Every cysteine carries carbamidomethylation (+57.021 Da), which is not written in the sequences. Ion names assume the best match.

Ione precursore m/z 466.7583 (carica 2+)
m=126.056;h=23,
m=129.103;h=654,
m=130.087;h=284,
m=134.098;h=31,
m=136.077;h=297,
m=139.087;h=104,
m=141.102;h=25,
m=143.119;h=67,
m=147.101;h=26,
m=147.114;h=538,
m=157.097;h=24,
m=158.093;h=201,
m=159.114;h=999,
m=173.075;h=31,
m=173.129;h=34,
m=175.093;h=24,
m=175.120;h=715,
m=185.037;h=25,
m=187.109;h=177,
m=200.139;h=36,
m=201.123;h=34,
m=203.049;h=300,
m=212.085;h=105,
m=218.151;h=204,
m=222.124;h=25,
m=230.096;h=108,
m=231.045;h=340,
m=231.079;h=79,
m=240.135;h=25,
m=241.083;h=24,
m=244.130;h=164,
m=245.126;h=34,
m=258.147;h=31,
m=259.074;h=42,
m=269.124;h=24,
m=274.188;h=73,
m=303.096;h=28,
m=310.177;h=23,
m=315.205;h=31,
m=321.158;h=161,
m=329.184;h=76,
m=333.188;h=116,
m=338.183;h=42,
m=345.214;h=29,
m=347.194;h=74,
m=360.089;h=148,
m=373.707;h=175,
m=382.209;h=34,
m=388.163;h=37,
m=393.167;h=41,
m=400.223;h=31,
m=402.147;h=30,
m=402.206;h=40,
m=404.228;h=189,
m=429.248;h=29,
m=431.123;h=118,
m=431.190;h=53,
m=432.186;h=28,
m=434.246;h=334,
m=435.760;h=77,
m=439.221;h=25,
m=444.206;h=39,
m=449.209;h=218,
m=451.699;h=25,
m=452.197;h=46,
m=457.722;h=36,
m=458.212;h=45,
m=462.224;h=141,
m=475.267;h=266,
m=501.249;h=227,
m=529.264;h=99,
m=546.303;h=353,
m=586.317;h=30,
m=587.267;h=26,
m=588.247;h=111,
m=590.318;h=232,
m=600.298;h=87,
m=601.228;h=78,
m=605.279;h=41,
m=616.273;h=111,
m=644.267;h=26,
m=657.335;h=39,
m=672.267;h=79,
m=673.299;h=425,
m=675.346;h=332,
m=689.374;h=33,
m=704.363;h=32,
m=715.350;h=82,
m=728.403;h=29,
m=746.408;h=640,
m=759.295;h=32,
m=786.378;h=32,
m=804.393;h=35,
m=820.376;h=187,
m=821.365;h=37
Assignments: 159.114 = a2, 129.103 = y1-18, 746.408 = y7, 147.114 = y1, 130.087 = y1-17, 590.318 = y5, 218.151 = y2, 187.109 = b2, 373.707 = y7^2, 244.130 = b3, 462.224 = y4, 329.184 = y3-18, 347.194 = y3, 444.206 = y4-18, 200.139 = y2-18, 201.123 = y2-17, 400.223 = int(GVKD), 586.317 = b6, 728.403 = y7-18
Top candidate: SVGVKDEAK
Reliability: 0.99
Modified residues: none
Molecular formula: C39H69N11O15
Mass error: +4.9 ppm
Backbone bonds with an ion: 7 of 8
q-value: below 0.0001

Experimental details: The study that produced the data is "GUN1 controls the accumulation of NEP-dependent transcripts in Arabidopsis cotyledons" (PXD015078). The sample derives from Arabidopsis thaliana. Recorded for this sample: strain: Col-0; genotype: wild type; material: seedlings (cotyledons); treatment: lincomycin; time: 6 days after sowing; extract: soluble protein fraction. Protease for the digest: trypsin. The measurements were made on Q Exactive.